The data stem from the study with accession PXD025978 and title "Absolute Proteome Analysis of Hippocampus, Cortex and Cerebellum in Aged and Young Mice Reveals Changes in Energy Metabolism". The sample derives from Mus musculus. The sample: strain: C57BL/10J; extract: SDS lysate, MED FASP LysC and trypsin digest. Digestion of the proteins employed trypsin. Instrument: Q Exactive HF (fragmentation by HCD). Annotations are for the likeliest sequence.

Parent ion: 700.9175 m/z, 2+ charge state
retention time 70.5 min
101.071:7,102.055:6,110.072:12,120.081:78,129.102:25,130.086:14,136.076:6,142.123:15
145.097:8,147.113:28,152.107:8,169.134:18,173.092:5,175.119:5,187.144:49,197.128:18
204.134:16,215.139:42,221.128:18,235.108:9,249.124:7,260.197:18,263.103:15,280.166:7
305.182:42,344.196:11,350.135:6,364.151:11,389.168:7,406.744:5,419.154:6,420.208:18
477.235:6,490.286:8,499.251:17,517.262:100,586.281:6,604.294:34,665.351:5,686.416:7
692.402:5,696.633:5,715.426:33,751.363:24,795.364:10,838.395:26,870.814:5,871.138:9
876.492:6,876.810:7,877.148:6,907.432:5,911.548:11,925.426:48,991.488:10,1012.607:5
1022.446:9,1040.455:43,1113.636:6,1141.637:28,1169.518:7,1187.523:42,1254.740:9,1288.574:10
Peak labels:
y1: 147.11
y2: 260.20
y4: 490.29
y6: 686.42
b6: 715.43
b7^2: 406.74
b8: 911.55
b9: 1012.61
b10: 1141.64
y1-H2O: 129.10
y1-NH3: 130.09
a10: 1113.64
p-NH3^2: 692.40
imm. Q: 101.07
imm. E: 102.06
imm. F: 120.08
Rank 1: RALVFQPVTELK
Match confidence: 0.99
Modified residues: none; Precursor mass error: +1.2 ppm; Matched intensity: 26%; Backbone bonds with an ion: 6 of 11; Protein: ATP-dependent 6-phosphofructokinase, muscle type (Pfkm, P47857); Residues: 716-727; Protein's organism: Mus musculus; Observed mass: 1399.820 Da; Residues whose order the peaks leave open: R1-Q6